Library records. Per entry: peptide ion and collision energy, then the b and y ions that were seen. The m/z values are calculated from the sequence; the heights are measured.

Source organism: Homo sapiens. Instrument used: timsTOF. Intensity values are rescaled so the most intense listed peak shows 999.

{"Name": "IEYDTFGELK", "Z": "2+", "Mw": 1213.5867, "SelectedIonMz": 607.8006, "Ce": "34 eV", "peak_mz": [243.134,260.197,389.239,446.261,521.224,593.329,694.377,769.340,809.404,826.362,955.404,972.467,1101.510], "h": [53,82,50,168,70,128,358,37,322,46,43,999,134], "ion": ["b2+","y2+","y3+","y4+","b4+","y5+","y6+","b6+","y7+","b7+","b8+","y8+","y9+"]}

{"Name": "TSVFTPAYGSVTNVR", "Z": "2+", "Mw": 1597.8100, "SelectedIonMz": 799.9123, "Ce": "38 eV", "peak_mz": [274.187,288.155,388.230,435.224,489.278,536.271,633.324,675.378,704.361,732.400,867.425,895.463,924.446,966.500,1063.553,1164.601,1311.669,1410.738], "h": [184,552,144,283,328,563,137,177,209,707,155,108,121,225,999,213,139,182], "ion": ["y2+","b3+","y3+","b4+","y4+","b5+","b6+","y6+","b7+","y7+","b8+","y8+","b9+","y9+","y10+","y11+","y12+","y13+"]}

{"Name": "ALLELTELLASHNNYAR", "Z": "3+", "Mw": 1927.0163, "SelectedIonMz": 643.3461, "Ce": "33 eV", "peak_mz": [427.255,466.720,579.804,637.305,694.849,751.392,815.913,861.396,872.455,883.513,932.433,1045.517,1158.601,1388.692], "h": [537,966,999,355,982,685,859,917,652,396,826,289,479,223], "ion": ["b4+","y8++","y10++","y5+","y12++","y13++","y14++","y7+","y15++","b8+","y8+","y9+","y10+","y12+"]}

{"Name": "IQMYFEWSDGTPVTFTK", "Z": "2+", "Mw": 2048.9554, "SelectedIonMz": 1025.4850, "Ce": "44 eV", "peak_mz": [242.150,248.160,373.190,395.229,496.277,536.254,595.345,683.322,692.398,793.445,812.365,850.467,965.494,998.444,1052.526,1085.476,1200.503,1238.605,1358.572,1367.648,1514.716,1554.693,1677.780], "h": [307,228,479,337,350,281,228,444,999,175,779,517,208,335,403,63,213,162,210,180,223,107,142], "ion": ["b2+","y2+","b3+","y3+","y4+","b4+","y5+","b5+","y6+","y7+","b6+","y8+","y9+","b7+","y10+","b8+","b9+","y11+","b11+","y12+","y13+","b13+","y14+"]}

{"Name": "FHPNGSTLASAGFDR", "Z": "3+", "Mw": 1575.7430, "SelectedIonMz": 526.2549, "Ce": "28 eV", "peak_mz": [285.135,290.146,362.175,418.717,427.711,437.214,463.230,494.236,506.746,542.265,565.273,640.284,652.305,723.342,741.331,836.426,854.416,925.453,937.474], "h": [219,160,277,255,196,158,310,382,244,160,387,116,999,180,329,116,244,324,125], "ion": ["b2+","y2+","y7++","y8++","b8++","y3+","b9++","y4+","b10++","b11++","y5+","b6+","y6+","y7+","b7+","y8+","b8+","b9+","y9+"]}